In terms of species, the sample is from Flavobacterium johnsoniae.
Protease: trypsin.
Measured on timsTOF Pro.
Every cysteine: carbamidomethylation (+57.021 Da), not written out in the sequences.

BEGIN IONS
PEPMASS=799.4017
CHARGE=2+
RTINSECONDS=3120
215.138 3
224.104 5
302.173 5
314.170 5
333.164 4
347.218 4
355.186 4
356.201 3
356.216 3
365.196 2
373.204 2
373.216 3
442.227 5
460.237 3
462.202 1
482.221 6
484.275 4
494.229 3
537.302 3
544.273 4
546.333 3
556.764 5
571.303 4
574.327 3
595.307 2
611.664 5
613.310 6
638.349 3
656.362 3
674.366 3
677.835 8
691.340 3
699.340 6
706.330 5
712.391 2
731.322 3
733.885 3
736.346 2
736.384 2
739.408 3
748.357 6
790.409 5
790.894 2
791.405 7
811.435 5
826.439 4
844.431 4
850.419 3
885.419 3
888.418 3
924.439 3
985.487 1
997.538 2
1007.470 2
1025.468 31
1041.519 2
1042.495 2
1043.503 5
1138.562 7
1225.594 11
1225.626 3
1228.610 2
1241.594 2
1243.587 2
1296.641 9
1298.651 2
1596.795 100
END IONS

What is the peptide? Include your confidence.
  SLTASITTSYNFHR [0.99]

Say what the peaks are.
736.346 = y5, 924.439 = y7, 1025.468 = y8, 1138.562 = y9, 1225.594 = y10, 613.310 = y10(2+), 1296.641 = y11, 699.340 = y12(2+), 302.173 = b3, 373.204 = b4, 460.237 = b5, 674.366 = b7, 1007.470 = y8-H2O, 442.227 = b5-H2O, 656.362 = b7-H2O, 844.431 = b9-H2O, 790.409 = precursor-H2O(2+), 790.894 = precursor-NH3(2+)

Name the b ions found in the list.
b3, b4, b5 and b7.

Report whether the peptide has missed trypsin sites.
Count: 0.

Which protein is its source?
Outer membrane receptor proteins, mostly Fe transport (SAMN05444388_102258, A0A1M5IUG1), residues 381 to 394.